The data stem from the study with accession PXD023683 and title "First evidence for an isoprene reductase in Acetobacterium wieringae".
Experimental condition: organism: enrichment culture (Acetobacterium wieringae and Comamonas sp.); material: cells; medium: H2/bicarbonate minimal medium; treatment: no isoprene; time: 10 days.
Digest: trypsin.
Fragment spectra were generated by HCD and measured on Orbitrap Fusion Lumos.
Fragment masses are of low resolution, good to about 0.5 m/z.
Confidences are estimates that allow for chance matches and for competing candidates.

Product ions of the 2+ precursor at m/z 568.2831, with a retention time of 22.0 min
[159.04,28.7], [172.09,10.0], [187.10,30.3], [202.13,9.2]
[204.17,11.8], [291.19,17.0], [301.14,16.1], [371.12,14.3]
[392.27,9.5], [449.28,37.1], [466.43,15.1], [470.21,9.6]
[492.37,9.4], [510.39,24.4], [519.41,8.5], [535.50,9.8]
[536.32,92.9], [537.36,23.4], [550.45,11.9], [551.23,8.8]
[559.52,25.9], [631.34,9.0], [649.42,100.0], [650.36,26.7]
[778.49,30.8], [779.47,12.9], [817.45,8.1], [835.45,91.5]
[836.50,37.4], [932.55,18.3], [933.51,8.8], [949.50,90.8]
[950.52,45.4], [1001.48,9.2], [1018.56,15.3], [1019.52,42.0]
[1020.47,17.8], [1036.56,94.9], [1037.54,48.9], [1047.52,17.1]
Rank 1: VSNGELSGTSGK
Probability: 0.99
Mods: none
Elemental formula: C45H78N14O20
Theoretical neutral mass: 1134.5517 Da
Error: -0.0 ppm
Bonds covered: 10 of 11
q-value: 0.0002
Residues whose order the peaks leave open: G11-K12
Assignments:
- 159.04: a2
- 187.10: b2
- 204.17: y2
- 291.19: y3
- 301.14: b3
- 392.27: y4
- 449.28: y5
- 466.43: y10-H2O^2+
- 470.21: b5-NH3
- 536.32: y6
- 537.36: y6 isotope
- 559.52: precursor-H2O^2+
- 631.34: y7-H2O
- 649.42: y7
- 650.36: y7 isotope
- 778.49: y8
- 779.47: y8 isotope
- 817.45: y9-H2O or a9
- 835.45: y9
- 836.50: y9 isotope
- 932.55: b10
- 933.51: b10 isotope
- 949.50: y10
- 950.52: y10 isotope
- 1018.56: y11-H2O
- 1019.52: y11-NH3
- 1020.47: y11-NH3 isotope
- 1036.56: y11
- 1037.54: y11 isotope